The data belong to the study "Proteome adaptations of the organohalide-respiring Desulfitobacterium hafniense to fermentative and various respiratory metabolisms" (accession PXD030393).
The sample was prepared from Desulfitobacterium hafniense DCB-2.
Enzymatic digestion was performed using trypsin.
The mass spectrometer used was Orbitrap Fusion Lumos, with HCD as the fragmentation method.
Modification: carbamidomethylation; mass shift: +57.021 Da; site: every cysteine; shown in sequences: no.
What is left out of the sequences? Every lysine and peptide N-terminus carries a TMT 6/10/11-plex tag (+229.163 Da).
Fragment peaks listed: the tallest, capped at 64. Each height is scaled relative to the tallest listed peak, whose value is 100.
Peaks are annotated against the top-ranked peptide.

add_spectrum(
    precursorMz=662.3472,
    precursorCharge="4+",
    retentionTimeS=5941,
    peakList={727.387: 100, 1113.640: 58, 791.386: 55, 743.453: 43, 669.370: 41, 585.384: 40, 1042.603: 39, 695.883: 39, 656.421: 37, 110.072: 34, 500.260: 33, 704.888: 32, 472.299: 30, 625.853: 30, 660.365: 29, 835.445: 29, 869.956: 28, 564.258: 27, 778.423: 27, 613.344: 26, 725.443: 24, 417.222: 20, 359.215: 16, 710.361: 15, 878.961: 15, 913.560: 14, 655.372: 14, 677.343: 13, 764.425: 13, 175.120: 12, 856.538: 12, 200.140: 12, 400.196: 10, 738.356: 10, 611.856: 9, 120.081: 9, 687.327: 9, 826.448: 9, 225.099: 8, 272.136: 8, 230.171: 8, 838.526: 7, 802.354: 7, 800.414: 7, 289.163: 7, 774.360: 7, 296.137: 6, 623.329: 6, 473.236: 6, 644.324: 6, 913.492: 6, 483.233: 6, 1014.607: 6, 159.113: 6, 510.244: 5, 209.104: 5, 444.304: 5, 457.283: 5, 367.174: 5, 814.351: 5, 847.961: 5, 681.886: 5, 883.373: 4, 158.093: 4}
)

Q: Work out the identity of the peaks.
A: 727.39 [y6-64], 1113.64 [b9], 791.39 [y6], 743.45 [b5], 669.37 [b11^2+], 585.38 [b3], 1042.60 [b8], 695.88 [b12-18^2+], 656.42 [b4], 110.07 [imm. H], 500.26 [y4-64], 704.89 [b12^2+], 472.30 [b2], 625.85 [b10^2+], 660.37 [b11-18^2+], 835.45 [b14^2+], 869.96 [b15-18^2+], 564.26 [y4], 778.42 [b13^2+], 613.34 [y5-64], 725.44 [b5-18], 417.22 [y3], 359.22 [b1], 878.96 [b15^2+], 913.56 [b7], 677.34 [y5], 175.12 [y1], 856.54 [b6], 400.20 [y3-17], 120.08 [imm. F], 225.10 [int. HS], 272.14 [y2-17], 230.17 [whole tag], 838.53 [b6-18], 289.16 [y2], 774.36 [y6-17], 296.14 [int. AHS], 913.49 [y8-64], 1014.61 [a8], 209.10 [int. AH], 444.30 [a2], 367.17 [int. AHSA], 158.09 [y1-17]

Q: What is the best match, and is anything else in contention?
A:
  ELLASLGEAHSAFNSVNIM[Oxidation]QNR: 0.99

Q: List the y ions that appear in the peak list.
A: y1, y2, y3, y4, y5 and y6.

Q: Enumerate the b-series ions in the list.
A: b1, b2, b3, b4, b5, b6, b7, b8, b9, b10, b11, b12, b13, b14 and b15.

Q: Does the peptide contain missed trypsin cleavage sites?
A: Missed cleavages: none.